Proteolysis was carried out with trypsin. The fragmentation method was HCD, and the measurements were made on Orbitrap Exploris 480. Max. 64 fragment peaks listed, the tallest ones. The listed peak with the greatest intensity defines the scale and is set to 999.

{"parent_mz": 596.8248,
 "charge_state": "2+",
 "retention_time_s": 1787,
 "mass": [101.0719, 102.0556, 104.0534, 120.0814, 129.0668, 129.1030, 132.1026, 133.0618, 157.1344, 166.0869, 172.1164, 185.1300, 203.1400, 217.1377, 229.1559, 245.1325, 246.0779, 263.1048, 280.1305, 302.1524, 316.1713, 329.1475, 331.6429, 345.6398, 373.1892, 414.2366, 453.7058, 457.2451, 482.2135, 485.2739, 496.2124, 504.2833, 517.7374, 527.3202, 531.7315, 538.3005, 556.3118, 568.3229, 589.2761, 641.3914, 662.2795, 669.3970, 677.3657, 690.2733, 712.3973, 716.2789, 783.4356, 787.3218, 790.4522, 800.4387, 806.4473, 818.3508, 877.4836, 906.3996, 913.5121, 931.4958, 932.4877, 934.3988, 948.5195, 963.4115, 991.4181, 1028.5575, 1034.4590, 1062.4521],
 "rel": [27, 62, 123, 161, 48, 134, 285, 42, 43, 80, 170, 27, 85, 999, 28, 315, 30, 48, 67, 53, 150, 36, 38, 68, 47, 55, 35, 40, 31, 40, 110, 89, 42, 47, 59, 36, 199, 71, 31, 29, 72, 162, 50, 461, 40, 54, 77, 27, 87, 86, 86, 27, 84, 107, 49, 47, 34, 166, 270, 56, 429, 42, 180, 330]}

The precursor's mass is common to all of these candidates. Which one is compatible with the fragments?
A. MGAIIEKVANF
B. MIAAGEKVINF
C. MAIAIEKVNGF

B - MIAAGEKVINF. b and y ions matched: 4 for A, 9 for B and 4 for C.

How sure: almost certain
Fragment matches: 102.0556 immonium E | 104.0534 immonium M | 120.0814 immonium F | 166.0869 y1 | 217.1377 a2 | 245.1325 b2 | 263.1048 y2-NH3 | 280.1305 y2 | 316.1713 b3 | 329.1475 internal AAGE | 414.2366 internal GEKV | 800.4387 b8 | 806.4473 y7 | 877.4836 y8 | 913.5121 b9 | 931.4958 y9-NH3 | 948.5195 y9